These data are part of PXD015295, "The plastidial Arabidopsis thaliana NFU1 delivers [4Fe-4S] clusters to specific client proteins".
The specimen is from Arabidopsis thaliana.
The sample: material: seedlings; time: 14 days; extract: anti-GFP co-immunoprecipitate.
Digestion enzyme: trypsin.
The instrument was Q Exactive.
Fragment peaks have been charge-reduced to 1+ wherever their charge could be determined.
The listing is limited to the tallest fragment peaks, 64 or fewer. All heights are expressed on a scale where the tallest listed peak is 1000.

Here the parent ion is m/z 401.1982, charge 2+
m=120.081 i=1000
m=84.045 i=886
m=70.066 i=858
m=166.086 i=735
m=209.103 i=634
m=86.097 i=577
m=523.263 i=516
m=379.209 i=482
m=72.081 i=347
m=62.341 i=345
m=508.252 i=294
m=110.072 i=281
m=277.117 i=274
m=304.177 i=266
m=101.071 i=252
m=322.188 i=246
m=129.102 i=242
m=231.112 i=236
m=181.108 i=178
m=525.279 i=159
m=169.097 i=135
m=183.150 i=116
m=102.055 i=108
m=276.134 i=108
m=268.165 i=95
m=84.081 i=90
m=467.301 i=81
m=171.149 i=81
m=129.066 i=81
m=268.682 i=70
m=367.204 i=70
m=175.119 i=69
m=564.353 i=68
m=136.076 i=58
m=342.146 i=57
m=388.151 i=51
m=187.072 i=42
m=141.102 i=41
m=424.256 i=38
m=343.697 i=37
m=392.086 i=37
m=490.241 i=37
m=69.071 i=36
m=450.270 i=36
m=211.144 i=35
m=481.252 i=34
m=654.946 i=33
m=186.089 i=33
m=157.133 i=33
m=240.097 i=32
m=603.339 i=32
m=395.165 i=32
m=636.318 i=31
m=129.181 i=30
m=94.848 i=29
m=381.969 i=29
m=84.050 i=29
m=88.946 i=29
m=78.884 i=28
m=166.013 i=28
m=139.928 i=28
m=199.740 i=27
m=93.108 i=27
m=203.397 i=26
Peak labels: 166.086 y(1) +F, 209.103 b(2) +HA, 322.188 b(3) +I, 379.209 b(4) +G, 508.252 b(5) +E, 276.134 y(2)-H2O, 277.117 y(2)-NH3, 304.177 b(3)-H2O, 490.241 b(5)-H2O, 181.108 a(2), 187.072 internal GE, 84.045 immonium E-H2O, 86.097 immonium L/I, 101.071 immonium Q, 102.055 immonium E, 110.072 immonium H, 120.081 immonium F
Call: HAIGEQF (confidence 0.95)
Molecular formula: C36H52N10O11
Calculated mass: 800.3817 Da
Mass error: +0.2 ppm
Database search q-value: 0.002
Protein match: 12S seed storage protein CRB (CRB, P15456)
Protein's organism: Arabidopsis thaliana
Stretches of unproven order: H1-A2